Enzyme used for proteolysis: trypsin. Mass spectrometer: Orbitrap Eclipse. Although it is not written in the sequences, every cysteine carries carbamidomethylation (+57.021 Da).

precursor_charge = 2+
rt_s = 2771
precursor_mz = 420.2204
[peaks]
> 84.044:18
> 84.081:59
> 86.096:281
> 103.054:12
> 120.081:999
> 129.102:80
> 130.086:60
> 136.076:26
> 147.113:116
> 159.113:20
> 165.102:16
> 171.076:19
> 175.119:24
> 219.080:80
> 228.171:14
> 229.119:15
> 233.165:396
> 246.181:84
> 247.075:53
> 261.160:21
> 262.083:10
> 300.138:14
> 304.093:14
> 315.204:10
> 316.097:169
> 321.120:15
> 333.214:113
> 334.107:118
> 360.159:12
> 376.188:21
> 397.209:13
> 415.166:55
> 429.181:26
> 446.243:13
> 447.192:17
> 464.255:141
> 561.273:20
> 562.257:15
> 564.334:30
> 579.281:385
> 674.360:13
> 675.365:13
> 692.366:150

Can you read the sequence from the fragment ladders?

The neutral mass calculated from the precursor m/z 420.2204 and charge 2+ is 838.426 Da.

Starting from water plus a proton (19.018), the y series reads from the C-terminus:
y1 147.113: +128.095 = K
y2 246.181: +99.068 = V
y3 333.214: +87.033 = S
y4 464.255: +131.041 = M
y5 579.281: +115.026 = D
y6 692.366: +113.085 = L/I
Subtracting the last y ion from MH+: 147.07 = F

The b ions, taken from the N-terminus, build up from a proton (1.007):
b2 261.160: +260.153 = tentatively F + L/I, order unknown
b3 376.188: +115.028 = D

FIDMSVK is the matched peptide, and its calculated mass is 838.426 Da. Caveat: nothing in these steps tells L from I.

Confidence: 99%
Labelled peaks: imm(K-NH3) (84.081) | imm(L/I) (86.096) | imm(F) (120.081) | y1-H2O (129.102) | y1-NH3 (130.086) | y1 (147.113) | internal-MS (219.080) | y2-H2O (228.171) | internal-ID (229.119) | a2 (233.165) | y2 (246.181) | internal-DM (247.075) | b2 (261.160) | y3-H2O (315.204) | internal-DMS-H2O (316.097) | y3 (333.214) | internal-DMS (334.107) | internal-IDM (360.159) | b3 (376.188) | y4-H2O (446.243) | internal-IDMS (447.192) | y4 (464.255) | y5-H2O (561.273) | y5-NH3 (562.257) | y5 (579.281) | y6-H2O (674.360) | y6 (692.366)